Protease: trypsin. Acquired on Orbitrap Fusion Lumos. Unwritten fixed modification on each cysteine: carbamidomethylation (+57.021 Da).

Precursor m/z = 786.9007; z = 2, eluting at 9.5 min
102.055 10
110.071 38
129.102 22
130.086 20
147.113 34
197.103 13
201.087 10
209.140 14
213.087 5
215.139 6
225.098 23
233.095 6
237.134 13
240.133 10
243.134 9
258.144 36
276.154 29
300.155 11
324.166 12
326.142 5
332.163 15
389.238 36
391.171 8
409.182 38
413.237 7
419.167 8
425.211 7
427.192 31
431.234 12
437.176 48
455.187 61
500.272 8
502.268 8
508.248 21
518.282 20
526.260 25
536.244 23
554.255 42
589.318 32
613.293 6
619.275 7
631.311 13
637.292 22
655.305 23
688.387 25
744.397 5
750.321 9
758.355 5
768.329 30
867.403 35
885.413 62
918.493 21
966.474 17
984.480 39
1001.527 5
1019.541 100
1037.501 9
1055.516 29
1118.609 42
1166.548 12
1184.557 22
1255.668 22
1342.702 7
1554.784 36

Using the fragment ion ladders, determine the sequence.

The neutral mass of the precursor (m/z 786.9007, 2+) is 1571.787 Da.

y ions: C-terminus first, starting mass water plus a proton (19.018):
y1 147.113: +128.095 = K
y2 276.154: +129.041 = E
y3 389.238: +113.084 = L/I
y4 518.282: +129.044 = E
y5 589.318: +71.036 = A
y6 688.387: +99.069 = V
y8 918.493: +230.106 = maybe E + T, or M + V; order not shown
y9 1019.541: +101.048 = T
y10 1118.609: +99.068 = V
y11 1255.668: +137.059 = H
y12 1342.702: +87.034 = S
From the last y ion to the intact peptide (MH+): 230.09 = maybe E + T, or M + V; order not shown

b ions read from the N-terminal end; the starting point is a proton (1.007):
b(n) 455.187: +454.180 = residues not identified by this step
b(n) 554.255: +99.068 = V
b(n) 655.305: +101.050 = T
b(n) 885.413: +230.108 = maybe E + T, or M + V; order not shown
b(n) 984.480: +99.067 = V
b(n) 1055.516: +71.036 = A
b(n) 1184.557: +129.041 = E
Remaining mass between the last b ion and MH+ - H2O: 370.23 = residues not identified by this step

Sequence with mass gaps: {230.09}SHVT{230.108}VAELEK. I and L are not distinguished.

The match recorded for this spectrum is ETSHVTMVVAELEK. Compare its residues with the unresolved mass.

- ET: calculated 230.090, observed 230.09
- MV: calculated 230.109, observed 230.108
Calculated mass 1571.787 Da; observed 1571.787 Da.

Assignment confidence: 0.99
Labelled peaks:
m/z 147.11: y1
m/z 276.15: y2
m/z 389.24: y3
m/z 518.28: y4
m/z 589.32: y5
m/z 688.39: y6
m/z 918.49: y8
m/z 1019.54: y9
m/z 1118.61: y10
m/z 1255.67: y11
m/z 1342.70: y12
m/z 455.19: b4
m/z 554.26: b5
m/z 655.31: b6
m/z 885.41: b8
m/z 984.48: b9
m/z 1055.52: b10
m/z 1184.56: b11
m/z 129.10: y1-H2O
m/z 130.09: y1-NH3
m/z 258.14: y2-H2O
m/z 500.27: y4-H2O
m/z 1001.53: y9-H2O
m/z 213.09: b2-H2O
m/z 437.18: b4-H2O
m/z 536.24: b5-H2O
m/z 637.29: b6-H2O
m/z 768.33: b7-H2O
m/z 867.40: b8-H2O
m/z 966.47: b9-H2O
m/z 1037.50: b10-H2O
m/z 1166.55: b11-H2O
m/z 102.06: a1
m/z 427.19: a4
m/z 526.26: a5
m/z 197.10: int(SH-CO)
m/z 201.09: int(AE)
m/z 209.14: int(HV-CO)
m/z 215.14: int(EL-CO)
m/z 225.10: int(SH)
m/z 233.10: int(TM)
m/z 237.13: int(HV)
m/z 243.13: int(EL)
m/z 300.16: int(VAE)
m/z 324.17: int(SHV)
m/z 332.16: int(VTM)
m/z 413.24: int(VAEL)
m/z 425.21: int(TSHV)
m/z 431.23: int(VTMV)
m/z 110.07: H immonium